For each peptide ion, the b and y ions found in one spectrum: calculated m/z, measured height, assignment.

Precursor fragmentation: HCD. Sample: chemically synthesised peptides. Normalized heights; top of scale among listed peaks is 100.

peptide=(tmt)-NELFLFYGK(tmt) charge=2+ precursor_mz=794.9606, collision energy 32
    344.213 37 [b1]
    376.276 25 [y1]
    433.297 70 [y2]
    473.256 95 [b2]
    586.340 90 [b3]
    596.361 84 [y3]
    733.408 100 [b4]
    743.429 99 [y4]
    846.492 90 [b5]
    856.513 76 [y5]
    993.561 66 [b6]
    1003.581 74 [y6]
    1116.666 46 [y7]
    1156.624 30 [b7]
    1213.646 11 [b8]
    1245.708 20 [y8]

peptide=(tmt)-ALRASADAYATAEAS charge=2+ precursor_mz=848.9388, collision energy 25
    106.050 1 [y1]
    177.087 2 [y2]
    306.130 2 [y3]
    377.167 2 [y4]
    457.766 13 [b7++]
    478.214 3 [y5]
    549.251 1 [y6]
    574.817 3 [b9++]
    610.335 8 [b10++]
    660.859 21 [b11++]
    696.378 30 [b12++]
    760.899 100 [b13++]
    783.352 2 [y8]
    796.418 83 [b14++]
    914.526 10 [b7]
    985.563 2 [b8]
    1148.626 2 [b9]
    1219.663 5 [b10]
    1320.711 3 [b11]
    1391.748 2 [b12]

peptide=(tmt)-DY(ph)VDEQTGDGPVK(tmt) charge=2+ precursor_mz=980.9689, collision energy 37
    345.197 29 [b1]
    376.276 53 [y1]
    572.397 15 [y3]
    588.227 18 [b2]
    629.418 100 [y4]
    687.295 11 [b3]
    744.445 4 [y5]
    801.467 11 [y6]
    802.322 37 [b4]
    902.514 8 [y7]
    931.365 12 [b5]
    1030.573 3 [y8]
    1059.423 8 [b6]
    1159.616 7 [y9]
    1274.643 3 [y10]
    1332.519 16 [b9]
    1389.541 3 [b10]
    1585.662 1 [b12]

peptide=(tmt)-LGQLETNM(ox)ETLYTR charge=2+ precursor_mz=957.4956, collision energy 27
    175.119 60 [y1]
    343.254 100 [b1]
    400.276 20 [b2]
    439.230 20 [y3]
    528.334 60 [b3]
    641.418 40 [b4]
    653.362 40 [y5]
    770.461 60 [b5]

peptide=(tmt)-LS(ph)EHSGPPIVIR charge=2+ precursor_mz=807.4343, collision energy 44
    175.119 100 [y1]
    288.203 16 [y2]
    343.254 46 [b1]
    387.271 16 [y3]
    509.234 12 [b7++]
    597.408 8 [y5]
    694.461 26 [y6]
    751.482 25 [y7]
    838.515 35 [y8]
    975.573 30 [y9]
    1104.616 5 [y10]

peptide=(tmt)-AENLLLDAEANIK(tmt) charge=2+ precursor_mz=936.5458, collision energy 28
    301.207 18 [b1]
    376.276 97 [y1]
    430.250 35 [b2]
    489.360 20 [y2]
    544.293 26 [b3]
    603.403 19 [y3]
    657.377 44 [b4]
    674.440 39 [y4]
    770.461 54 [b5]
    803.482 17 [y5]
    874.520 100 [y6]
    883.545 41 [b6]
    989.547 43 [y7]
    998.572 85 [b7]
    1069.609 12 [b8]
    1102.631 34 [y8]
    1198.652 20 [b9]
    1215.715 20 [y9]
    1269.689 9 [b10]
    1328.799 6 [y10]
    1383.732 11 [b11]
    1442.842 8 [y11]
    1496.816 13 [b12]
    1571.884 4 [y12]

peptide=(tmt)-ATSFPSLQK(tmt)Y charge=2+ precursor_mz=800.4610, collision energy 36
    301.207 39 [b1]
    402.255 32 [b2]
    482.787 2 [y6++]
    489.287 72 [b3]
    539.339 37 [y2]
    636.355 69 [b4]
    650.361 9 [y9++]
    667.398 29 [y3]
    709.924 21 [b9++]
    733.408 5 [b5]
    780.482 16 [y4]
    820.440 22 [b6]
    867.514 12 [y5]
    933.524 17 [b7]
    964.567 100 [y6]
    1061.583 17 [b8]
    1111.635 16 [y7]
    1198.667 14 [y8]
    1299.715 17 [y9]

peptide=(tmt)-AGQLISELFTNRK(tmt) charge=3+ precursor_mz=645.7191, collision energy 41
    120.081 23 [F immonium]
    266.692 3 [y2++]
    301.207 29 [b1]
    323.714 5 [y3++]
    358.229 19 [b2]
    374.237 5 [y4++]
    376.276 45 [y1]
    447.772 6 [y5++]
    486.287 96 [b3]
    504.314 40 [y6++]
    532.377 3 [y2]
    568.835 3 [y7++]
    599.371 100 [b4]
    612.351 14 [y8++]
    668.893 11 [y9++]
    712.456 38 [b5]
    725.435 11 [y10++]
    747.467 10 [y4]
    780.441 9 [b12++]
    799.488 22 [b6]
    817.975 23 [y12++]
    894.536 18 [y5]
    928.530 49 [b7]
    1007.620 14 [y6]
    1041.614 15 [b8]
    1136.662 9 [y7]
    1188.683 6 [b9]
    1223.695 37 [y8]
    1336.779 18 [y9]
    1403.773 4 [b11]
    1449.863 8 [y10]

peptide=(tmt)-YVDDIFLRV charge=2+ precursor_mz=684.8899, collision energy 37
    118.086 1 [y1]
    274.187 9 [y2]
    387.271 7 [y3]
    393.234 38 [b1]
    492.302 14 [b2]
    534.340 7 [y4]
    607.329 41 [b3]
    626.350 11 [b8++]
    647.424 73 [y5]
    722.356 100 [b4]
    762.451 31 [y6]
    835.440 38 [b5]
    877.478 12 [y7]
    976.546 11 [y8]
    982.508 26 [b6]
    1095.592 7 [b7]